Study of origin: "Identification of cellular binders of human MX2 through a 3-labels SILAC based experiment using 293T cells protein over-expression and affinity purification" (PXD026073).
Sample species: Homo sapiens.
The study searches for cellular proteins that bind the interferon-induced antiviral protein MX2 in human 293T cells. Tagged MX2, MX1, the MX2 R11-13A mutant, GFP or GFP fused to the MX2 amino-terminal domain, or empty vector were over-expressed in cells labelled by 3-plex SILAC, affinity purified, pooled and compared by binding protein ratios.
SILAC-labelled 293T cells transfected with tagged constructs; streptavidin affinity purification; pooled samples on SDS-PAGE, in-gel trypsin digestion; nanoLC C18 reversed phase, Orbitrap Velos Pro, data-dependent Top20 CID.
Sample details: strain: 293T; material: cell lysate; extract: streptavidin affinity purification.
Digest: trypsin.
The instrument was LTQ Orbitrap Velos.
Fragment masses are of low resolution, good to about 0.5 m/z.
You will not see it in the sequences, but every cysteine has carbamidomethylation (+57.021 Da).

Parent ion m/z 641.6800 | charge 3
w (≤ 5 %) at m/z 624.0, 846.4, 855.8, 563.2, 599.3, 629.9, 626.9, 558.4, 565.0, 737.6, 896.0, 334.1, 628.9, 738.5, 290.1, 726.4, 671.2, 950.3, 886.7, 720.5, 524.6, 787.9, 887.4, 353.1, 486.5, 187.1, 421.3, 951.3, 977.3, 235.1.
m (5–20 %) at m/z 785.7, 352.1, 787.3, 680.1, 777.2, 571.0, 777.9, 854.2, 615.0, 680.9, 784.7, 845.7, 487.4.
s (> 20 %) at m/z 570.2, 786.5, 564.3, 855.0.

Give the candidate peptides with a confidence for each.
TLHPDLGTDK(+4.03)DK(+4.03)EQWK(+4.03), 0.90

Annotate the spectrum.
y14 3+ 570.2 | y13 2+ 786.5 | b5 564.3 | y14 2+ 855.0 | b3 352.1 | y11 2+ 680.1 | y10 2+ 624.0 | b11 2+ 599.3 | b3-H2O 334.1 | y5 726.4 | b9 950.3 | b3 isotope 353.1 | b9 isotope 951.3

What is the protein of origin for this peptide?
L-lactate dehydrogenase A chain (LDHA, P00338), residues 213 to 228.